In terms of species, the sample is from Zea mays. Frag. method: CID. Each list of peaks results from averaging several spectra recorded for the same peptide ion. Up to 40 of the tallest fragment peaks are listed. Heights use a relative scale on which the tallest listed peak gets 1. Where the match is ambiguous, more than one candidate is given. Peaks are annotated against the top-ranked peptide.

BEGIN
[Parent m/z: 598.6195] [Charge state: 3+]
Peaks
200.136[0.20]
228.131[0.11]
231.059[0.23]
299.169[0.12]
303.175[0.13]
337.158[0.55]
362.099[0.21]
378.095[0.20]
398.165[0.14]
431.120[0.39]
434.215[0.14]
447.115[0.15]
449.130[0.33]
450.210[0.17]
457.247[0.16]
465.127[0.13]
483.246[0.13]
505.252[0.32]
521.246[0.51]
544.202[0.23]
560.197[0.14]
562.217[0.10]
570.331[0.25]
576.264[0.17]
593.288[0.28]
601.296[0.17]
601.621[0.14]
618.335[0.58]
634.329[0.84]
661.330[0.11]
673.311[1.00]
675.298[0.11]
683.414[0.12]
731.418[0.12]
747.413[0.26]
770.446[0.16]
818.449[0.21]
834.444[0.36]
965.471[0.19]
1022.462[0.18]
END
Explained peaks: y5 at 576.264 | y6 +P at 673.311 | y6++ at 337.158 | b9 at 1022.462
Interpretation: VVTIDSYEDVPANDEK, probability 60%